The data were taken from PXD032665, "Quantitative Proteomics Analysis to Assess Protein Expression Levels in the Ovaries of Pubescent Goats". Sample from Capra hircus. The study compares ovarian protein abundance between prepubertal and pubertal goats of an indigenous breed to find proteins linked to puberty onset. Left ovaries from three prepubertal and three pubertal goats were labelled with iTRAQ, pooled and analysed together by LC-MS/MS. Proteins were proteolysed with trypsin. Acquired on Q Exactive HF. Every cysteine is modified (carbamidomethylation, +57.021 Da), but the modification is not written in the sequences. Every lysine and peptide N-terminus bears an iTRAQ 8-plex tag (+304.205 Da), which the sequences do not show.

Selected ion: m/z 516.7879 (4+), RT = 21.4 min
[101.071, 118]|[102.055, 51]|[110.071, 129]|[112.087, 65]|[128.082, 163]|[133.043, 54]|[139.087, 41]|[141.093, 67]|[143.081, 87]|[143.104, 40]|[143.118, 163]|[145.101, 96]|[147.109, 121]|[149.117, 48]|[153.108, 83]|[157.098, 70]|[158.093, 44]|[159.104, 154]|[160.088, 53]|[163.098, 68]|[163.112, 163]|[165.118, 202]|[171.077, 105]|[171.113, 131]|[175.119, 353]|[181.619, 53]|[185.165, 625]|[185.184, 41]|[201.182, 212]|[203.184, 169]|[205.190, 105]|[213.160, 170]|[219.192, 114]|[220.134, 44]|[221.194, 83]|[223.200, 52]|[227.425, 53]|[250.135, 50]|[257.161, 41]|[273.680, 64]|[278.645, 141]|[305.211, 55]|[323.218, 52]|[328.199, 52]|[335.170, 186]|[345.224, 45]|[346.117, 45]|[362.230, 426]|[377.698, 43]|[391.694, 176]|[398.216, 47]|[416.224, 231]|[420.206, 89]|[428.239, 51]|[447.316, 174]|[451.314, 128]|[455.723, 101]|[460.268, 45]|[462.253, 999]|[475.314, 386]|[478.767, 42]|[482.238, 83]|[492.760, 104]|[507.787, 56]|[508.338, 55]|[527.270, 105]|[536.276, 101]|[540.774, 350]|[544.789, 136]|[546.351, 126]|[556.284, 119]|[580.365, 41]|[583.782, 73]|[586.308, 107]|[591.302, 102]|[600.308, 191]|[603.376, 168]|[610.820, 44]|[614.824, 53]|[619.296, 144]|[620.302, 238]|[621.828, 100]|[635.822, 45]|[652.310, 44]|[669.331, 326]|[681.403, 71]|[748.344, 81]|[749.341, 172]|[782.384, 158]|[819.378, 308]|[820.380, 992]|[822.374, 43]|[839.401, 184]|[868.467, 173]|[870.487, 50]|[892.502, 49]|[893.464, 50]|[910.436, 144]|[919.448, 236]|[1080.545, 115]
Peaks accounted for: 101.071 Q immonium | 102.055 E immonium | 110.071 H immonium | 112.087 R-NH3 immonium | 305.211 whole tag | 328.199 b3 2+ | 362.230 b1 | 428.239 b5 2+ | 451.314 y1 | 492.760 b6 2+ | 527.270 b7-H2O 2+ | 536.276 b7 2+ | 580.365 y2 | 591.302 b8-H2O 2+ | 600.308 b8 2+ | 635.822 b9 2+ | 681.403 y3
Potential peptides:
* GRHEAESQALTEK, probability 90%
Formula: C73[13C]14H146N26[15N]2O29
Intensity explained: 13%
Bond coverage: 10 of 12
Order taken from the database: R2-H3, E4-A5